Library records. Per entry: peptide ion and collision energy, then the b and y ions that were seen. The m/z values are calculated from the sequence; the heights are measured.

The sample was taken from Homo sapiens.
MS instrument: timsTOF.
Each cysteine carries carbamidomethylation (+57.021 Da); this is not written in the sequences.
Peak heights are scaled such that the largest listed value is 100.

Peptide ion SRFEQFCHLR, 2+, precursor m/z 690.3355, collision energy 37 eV
391.209 100 (b3), 425.262 80 (y3), 732.361 71 (y5), 860.420 77 (y6), 955.409 58 (b7), 989.462 28 (y7),
1092.468 37 (b8), 1205.552 29 (b9)

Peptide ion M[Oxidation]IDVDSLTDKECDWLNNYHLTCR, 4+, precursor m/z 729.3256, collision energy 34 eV
425.205 36 (y6^2+), 436.197 56 (y3), 482.227 100 (y7^2+), 539.248 61 (y8^2+), 549.281 15 (y4), 686.340 64 (y5)

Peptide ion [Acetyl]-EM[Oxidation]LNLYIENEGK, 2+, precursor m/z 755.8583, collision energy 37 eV
333.177 76 (y3), 447.220 51 (y4), 576.262 46 (y5), 689.346 46 (y6), 852.410 100 (y7), 965.494 34 (y8),
1064.497 42 (b8), 1192.621 34 (y10)

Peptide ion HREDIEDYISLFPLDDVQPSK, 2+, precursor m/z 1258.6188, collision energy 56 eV
331.198 38 (y3), 558.325 35 (y5), 673.352 100 (y6), 780.363 49 (b6), 895.390 46 (b7), 1145.584 71 (y10),
1258.570 61 (b10), 1345.700 21 (y12), 1518.722 17 (b12)

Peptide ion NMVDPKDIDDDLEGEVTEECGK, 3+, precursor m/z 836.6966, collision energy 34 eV
364.165 26 (y3), 460.186 18 (b4), 493.208 30 (y4), 504.719 60 (y9^2+), 569.240 26 (y10^2+), 622.250 25 (y5),
629.766 51 (b11^2+), 686.308 49 (b12^2+), 723.298 100 (y6), 750.830 30 (b13^2+), 779.341 12 (b14^2+), 822.366 55 (y7),
843.862 21 (b15^2+), 893.396 47 (b16^2+), 943.920 39 (b17^2+), 1008.430 47 (y9), 1008.441 46 (b18^2+), 1024.952 42 (y18^2+),
1028.472 20 (b9), 1082.465 16 (y19^2+), 1132.000 28 (y20^2+), 1137.473 12 (y10), 1181.489 20 (b21^2+), 1258.526 37 (b11)

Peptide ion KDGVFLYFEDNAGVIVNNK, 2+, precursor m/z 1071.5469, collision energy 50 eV
375.199 53 (y3), 547.287 100 (b5), 587.351 50 (y5), 660.372 22 (b6), 823.435 55 (b7), 928.521 19 (y9),
970.503 33 (b8), 1172.591 29 (y11), 1456.674 13 (b13)

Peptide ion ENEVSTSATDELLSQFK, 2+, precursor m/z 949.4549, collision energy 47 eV
294.181 77 (y2), 373.135 100 (b3), 472.204 50 (b4), 509.272 89 (y4), 622.356 68 (y5), 735.440 44 (y6),
979.509 51 (y8), 1080.557 47 (y9), 1238.626 26 (y11), 1339.674 55 (y12), 1426.706 44 (y13), 1525.774 25 (y14)

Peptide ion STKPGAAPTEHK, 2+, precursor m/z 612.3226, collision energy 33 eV
284.172 30 (y2), 317.182 21 (b3), 413.214 20 (y3), 414.235 6 (b4), 471.256 30 (b5), 542.293 16 (b6),
611.315 39 (y5), 613.330 51 (b7), 682.352 26 (y6), 710.383 20 (b8), 753.389 27 (y7), 810.410 22 (y8),
811.431 15 (b9), 907.463 100 (y9), 940.473 14 (b10), 1077.532 5 (b11)

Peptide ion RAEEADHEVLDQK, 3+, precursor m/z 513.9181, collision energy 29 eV
275.171 35 (y2), 357.188 50 (b3), 390.198 41 (y3), 405.180 49 (b7^2+), 469.702 100 (b8^2+), 486.231 57 (b4),
503.282 6 (y4), 519.236 58 (b9^2+), 557.268 27 (b5), 602.351 11 (y5), 633.292 69 (b11^2+), 672.295 37 (b6),
697.321 39 (b12^2+), 731.393 43 (y6), 809.354 42 (b7), 938.396 37 (b8), 983.479 36 (y8)

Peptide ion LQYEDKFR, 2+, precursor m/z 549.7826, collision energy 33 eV
450.282 100 (y3), 534.256 46 (b4), 565.309 28 (y4), 694.352 96 (y5), 857.415 61 (y6), 985.474 31 (y7)

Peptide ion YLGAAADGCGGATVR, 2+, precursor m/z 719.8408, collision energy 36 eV
334.176 61 (b3), 547.287 43 (b6), 560.315 48 (y6), 662.314 32 (b7), 719.336 83 (b8), 720.346 79 (y7),
777.367 100 (y8), 892.394 56 (y9), 963.431 64 (y10), 1034.468 44 (y11), 1162.527 10 (y13)

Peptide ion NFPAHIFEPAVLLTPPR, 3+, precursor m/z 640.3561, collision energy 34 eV
369.224 51 (y3), 470.272 98 (y4), 527.261 47 (b9^2+), 562.780 68 (b10^2+), 583.356 68 (y5), 680.352 49 (b6),
696.440 100 (y6), 795.509 71 (y7), 827.420 8 (b7), 1124.552 29 (b10)